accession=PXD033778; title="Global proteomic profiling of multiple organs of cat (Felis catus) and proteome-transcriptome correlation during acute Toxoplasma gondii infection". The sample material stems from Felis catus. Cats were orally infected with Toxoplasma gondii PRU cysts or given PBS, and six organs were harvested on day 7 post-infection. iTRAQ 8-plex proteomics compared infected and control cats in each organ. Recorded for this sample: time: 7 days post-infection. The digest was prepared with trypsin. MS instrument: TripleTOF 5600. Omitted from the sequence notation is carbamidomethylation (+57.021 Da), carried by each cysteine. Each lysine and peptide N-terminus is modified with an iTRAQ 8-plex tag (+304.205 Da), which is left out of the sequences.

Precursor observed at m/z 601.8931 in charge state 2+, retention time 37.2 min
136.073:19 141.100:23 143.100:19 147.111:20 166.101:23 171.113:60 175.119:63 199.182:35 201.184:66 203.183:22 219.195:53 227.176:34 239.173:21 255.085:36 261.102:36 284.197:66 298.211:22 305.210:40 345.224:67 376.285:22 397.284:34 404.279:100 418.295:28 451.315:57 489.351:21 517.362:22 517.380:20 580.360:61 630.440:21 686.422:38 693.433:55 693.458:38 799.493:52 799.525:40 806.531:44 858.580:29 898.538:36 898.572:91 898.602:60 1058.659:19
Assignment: VILLDVAR (0.99)
Theoretical neutral mass: 1201.7701 Da
Explained intensity: 26%
From protein: RAB3 GTPase activating non-catalytic protein subunit 2 (RAB3GAP2, A0ABI7W399)
Taxon: Felis catus
Explained peaks:
136.073 19 none
141.100 23 none
143.100 19 none
147.111 20 none
166.101 23 none
171.113 60 none
175.119 63 y1
199.182 35 none
201.184 66 none
203.183 22 none
219.195 53 none
227.176 34 none
239.173 21 none
255.085 36 none
261.102 36 none
284.197 66 none
298.211 22 none
305.210 40 intact tag
345.224 67 y3
376.285 22 a1
397.284 34 none
404.279 100 b1
418.295 28 none
451.315 57 none
489.351 21 none
517.362 22 b2
517.380 20 none
580.360 61 none
630.440 21 b3
686.422 38 y6
693.433 55 none
693.458 38 none
799.493 52 y7
799.525 40 none
806.531 44 none
858.580 29 none
898.538 36 none
898.572 91 none
898.602 60 none
1058.659 19 none